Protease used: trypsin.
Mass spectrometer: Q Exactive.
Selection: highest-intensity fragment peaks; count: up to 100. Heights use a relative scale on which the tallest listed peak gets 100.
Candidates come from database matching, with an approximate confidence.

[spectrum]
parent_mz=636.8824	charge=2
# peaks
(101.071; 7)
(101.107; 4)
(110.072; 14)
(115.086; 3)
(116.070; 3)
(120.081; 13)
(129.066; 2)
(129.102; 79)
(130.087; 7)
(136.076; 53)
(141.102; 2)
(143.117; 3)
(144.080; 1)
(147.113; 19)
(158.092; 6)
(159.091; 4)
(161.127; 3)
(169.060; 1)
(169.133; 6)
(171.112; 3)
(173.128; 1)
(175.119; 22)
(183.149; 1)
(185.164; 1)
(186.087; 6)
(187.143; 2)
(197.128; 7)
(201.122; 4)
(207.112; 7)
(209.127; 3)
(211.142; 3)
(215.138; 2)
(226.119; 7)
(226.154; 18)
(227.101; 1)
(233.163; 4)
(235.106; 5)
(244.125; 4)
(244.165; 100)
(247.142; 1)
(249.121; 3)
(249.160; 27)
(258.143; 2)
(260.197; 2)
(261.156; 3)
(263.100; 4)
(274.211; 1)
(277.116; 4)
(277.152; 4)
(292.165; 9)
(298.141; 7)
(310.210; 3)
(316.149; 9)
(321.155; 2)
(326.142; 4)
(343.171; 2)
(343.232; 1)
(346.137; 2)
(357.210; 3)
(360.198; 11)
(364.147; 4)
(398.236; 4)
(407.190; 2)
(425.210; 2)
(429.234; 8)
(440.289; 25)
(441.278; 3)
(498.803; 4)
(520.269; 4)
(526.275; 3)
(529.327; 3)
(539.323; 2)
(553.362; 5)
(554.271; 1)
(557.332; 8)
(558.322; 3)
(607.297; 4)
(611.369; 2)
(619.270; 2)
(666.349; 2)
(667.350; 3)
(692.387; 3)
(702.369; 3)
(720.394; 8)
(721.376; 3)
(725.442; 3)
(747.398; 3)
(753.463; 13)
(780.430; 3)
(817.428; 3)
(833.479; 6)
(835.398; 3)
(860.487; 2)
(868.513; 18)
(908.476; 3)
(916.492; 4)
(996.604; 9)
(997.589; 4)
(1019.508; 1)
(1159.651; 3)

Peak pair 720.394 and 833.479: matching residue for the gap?
A gap of 113.085 fits leucine or isoleucine (L/I), residue mass 113.084.

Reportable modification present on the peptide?
No, none.

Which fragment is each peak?
147.11 [y1 +K] | 244.17 [y2 +P] | 343.23 [y3 +V] | 440.29 [y4 +P] | 553.36 [y5 +L] | 868.51 [y8 +DSL] | 996.60 [y9 +K] | 498.80 [y9²⁺] | 1159.65 [y10 +Y] | 277.15 [b2 +IY] | 520.27 [b4 +KD] | 607.30 [b5 +S] | 720.39 [b6 +L] | 833.48 [b7 +L] | 129.10 [y1-H2O] | 130.09 [y1-NH3] | 226.15 [y2-H2O] | 702.37 [b6-H2O] | 249.16 [a2] | 169.13 [int. PV-CO] | 173.13 [int. SL-CO] | 183.15 [int. LP-CO] | 197.13 [int. PV] | 201.12 [int. SL] | 211.14 [int. LP] | 292.17 [int. YK] | 310.21 [int. LPV] | 316.15 [int. DSL] | 407.19 [int. YKD] | 429.23 [int. DSLL] | 101.11 [K immonium] | 136.08 [Y immonium]

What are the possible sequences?
1) IYKDSLLPVPK [99%]